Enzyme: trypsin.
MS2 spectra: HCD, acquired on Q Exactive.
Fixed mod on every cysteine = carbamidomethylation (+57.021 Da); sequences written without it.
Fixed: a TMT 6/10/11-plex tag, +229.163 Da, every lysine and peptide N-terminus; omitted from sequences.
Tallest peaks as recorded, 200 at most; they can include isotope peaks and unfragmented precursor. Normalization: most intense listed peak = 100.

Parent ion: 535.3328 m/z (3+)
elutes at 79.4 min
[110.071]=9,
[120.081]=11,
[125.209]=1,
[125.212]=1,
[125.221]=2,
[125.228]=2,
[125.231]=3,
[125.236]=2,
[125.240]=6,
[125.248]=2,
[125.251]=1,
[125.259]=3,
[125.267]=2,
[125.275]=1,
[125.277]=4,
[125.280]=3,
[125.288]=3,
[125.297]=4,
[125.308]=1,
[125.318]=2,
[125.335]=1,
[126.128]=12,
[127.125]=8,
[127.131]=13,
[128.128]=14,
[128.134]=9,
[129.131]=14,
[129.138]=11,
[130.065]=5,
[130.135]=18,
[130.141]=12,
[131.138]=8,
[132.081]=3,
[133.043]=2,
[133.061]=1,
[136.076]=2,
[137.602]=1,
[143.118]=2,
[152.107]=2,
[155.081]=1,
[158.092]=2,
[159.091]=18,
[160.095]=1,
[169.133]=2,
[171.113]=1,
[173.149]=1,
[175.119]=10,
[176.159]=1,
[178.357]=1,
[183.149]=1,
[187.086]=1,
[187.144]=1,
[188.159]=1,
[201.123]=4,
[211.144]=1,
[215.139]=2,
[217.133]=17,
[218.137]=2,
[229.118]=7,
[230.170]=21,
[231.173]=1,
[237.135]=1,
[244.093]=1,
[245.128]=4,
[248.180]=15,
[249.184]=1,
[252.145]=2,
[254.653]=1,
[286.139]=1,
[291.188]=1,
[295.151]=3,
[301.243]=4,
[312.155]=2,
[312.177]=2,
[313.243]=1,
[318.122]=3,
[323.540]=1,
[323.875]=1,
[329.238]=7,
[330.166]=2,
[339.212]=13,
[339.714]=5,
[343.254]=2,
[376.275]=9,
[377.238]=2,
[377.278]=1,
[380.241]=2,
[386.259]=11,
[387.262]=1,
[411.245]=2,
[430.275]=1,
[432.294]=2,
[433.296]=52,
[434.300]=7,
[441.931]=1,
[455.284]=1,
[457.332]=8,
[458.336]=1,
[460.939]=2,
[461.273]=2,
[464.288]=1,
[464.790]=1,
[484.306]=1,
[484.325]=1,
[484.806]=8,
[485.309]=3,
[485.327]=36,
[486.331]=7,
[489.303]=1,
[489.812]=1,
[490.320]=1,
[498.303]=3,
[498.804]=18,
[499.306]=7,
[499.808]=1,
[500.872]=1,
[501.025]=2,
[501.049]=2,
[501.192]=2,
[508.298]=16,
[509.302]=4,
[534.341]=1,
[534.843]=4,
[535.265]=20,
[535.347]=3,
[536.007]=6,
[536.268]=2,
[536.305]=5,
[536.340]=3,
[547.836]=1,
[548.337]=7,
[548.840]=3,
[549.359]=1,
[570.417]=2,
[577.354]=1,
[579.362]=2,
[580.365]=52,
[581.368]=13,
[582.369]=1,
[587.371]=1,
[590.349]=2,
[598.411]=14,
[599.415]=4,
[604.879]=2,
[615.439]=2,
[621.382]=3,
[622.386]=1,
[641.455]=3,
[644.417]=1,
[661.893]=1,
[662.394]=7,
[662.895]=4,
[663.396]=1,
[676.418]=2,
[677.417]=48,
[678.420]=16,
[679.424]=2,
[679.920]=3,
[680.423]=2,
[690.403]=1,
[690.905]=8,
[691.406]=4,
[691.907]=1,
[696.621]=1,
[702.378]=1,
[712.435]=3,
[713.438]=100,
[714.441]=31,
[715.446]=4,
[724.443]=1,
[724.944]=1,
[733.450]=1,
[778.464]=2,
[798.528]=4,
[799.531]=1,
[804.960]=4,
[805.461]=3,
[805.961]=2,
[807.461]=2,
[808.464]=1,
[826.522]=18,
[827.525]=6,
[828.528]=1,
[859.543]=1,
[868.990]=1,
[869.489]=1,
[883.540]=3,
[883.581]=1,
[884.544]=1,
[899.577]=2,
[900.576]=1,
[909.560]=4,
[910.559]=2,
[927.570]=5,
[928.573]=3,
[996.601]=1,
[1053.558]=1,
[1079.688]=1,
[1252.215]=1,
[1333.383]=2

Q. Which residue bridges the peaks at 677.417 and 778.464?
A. Here the gap is 101.047, a match for threonine (T) with its residue mass of 101.048.

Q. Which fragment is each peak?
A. 376.275 y1 +K | 433.296 y2 +G | 580.365 y3 +F | 677.417 y4 +P | 339.212 y4++ | 778.464 y5 +T | 329.238 b1 +V | 386.259 b2 +G | 485.327 b3 +V | 598.411 b4 +I | 713.438 b5 +D | 826.522 b6 +L | 927.570 b7 +T | 909.560 b7-H2O | 301.243 a1 | 457.332 a3 | 570.417 a4 | 798.528 a6 | 899.577 a7 | 187.144 internal LT-CO | 201.123 internal ID-CO | 215.139 internal LT | 217.133 internal PF-CO | 229.118 internal ID | 245.128 internal PF | 312.155 internal DLT-H2O | 330.166 internal DLT | 120.081 imm(F) | 230.170 tag ion | 126.128 tag reporter | 127.125 tag reporter | 127.131 tag reporter | 128.128 tag reporter | 128.134 tag reporter | 129.131 tag reporter | 129.138 tag reporter | 130.135 tag reporter | 130.141 tag reporter | 131.138 tag reporter | 218.137 internal PF-CO iso1 | 231.173 tag ion iso1 | 339.714 y4++ iso1 | 377.278 y1 iso1 | 387.262 b2 iso1 | 434.300 y2 iso1 | 458.336 a3 iso1 | 486.331 b3 iso1 | 581.368 y3 iso1 | 582.369 y3 iso2 | 599.415 b4 iso1 | 678.420 y4 iso1 | 679.424 y4 iso2 | 680.423 y4 iso3 | 714.441 b5 iso1 | 715.446 b5 iso2 | 799.531 a6 iso1 | 827.525 b6 iso1 | 828.528 b6 iso2 | 900.576 a7 iso1 | 910.559 b7-H2O iso1 | 928.573 b7 iso1

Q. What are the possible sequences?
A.
  VGVIDLTPFGK, probability 99%